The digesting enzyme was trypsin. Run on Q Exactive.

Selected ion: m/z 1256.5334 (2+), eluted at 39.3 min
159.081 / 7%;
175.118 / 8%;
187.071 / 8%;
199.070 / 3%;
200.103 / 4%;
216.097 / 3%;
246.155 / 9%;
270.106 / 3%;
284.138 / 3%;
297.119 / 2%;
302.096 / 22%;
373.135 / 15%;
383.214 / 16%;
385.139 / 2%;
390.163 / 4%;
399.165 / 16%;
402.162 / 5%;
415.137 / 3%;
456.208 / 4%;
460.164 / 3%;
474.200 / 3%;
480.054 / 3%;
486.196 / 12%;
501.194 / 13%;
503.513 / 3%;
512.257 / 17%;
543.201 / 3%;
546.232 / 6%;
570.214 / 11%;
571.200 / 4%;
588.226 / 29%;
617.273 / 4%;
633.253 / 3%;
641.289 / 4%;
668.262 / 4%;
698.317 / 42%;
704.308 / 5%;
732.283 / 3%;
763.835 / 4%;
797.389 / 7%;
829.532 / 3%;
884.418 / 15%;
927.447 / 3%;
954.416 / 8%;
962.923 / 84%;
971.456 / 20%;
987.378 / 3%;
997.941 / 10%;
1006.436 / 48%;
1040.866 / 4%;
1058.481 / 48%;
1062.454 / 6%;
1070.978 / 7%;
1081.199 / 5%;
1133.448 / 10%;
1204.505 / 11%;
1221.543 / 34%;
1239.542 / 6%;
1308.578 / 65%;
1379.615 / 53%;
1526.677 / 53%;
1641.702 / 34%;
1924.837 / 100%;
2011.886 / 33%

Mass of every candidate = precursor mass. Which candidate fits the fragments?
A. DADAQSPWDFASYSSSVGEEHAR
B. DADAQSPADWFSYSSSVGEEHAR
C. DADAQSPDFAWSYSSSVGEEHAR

A (DADAQSPWDFASYSSSVGEEHAR).

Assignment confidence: confident
Matched peaks: 175.118 -> y1+, 187.071 -> b2+, 200.103 -> internal AQ, 216.097 -> internal QS, 246.155 -> y2+, 284.138 -> internal PW, 302.096 -> b3+, 373.135 -> b4+, 383.214 -> y3+, 399.165 -> internal PWD, 402.162 -> internal DAQS, 486.196 -> internal SPWD, 501.194 -> b5+, 512.257 -> y4+, 546.232 -> internal PWDF, 570.214 -> b6-H2O+, 571.200 -> b6-NH3+, 588.226 -> b6+, 617.273 -> internal PWDFA, 641.289 -> y5+, 668.262 -> b7-NH3+, 698.317 -> y6+, 763.835 -> y14++, 797.389 -> y7+, 884.418 -> y8+, 954.416 -> y9-NH3+, 962.923 -> y17++, 971.456 -> y9+, 997.941 -> y18-NH3++, 1006.436 -> y18++, 1058.481 -> y10+, 1133.448 -> b10+, 1204.505 -> b11+, 1221.543 -> y11+, 1308.578 -> y12+, 1379.615 -> y13+, 1526.677 -> y14+, 1641.702 -> y15+, 1924.837 -> y17+, 2011.886 -> y18+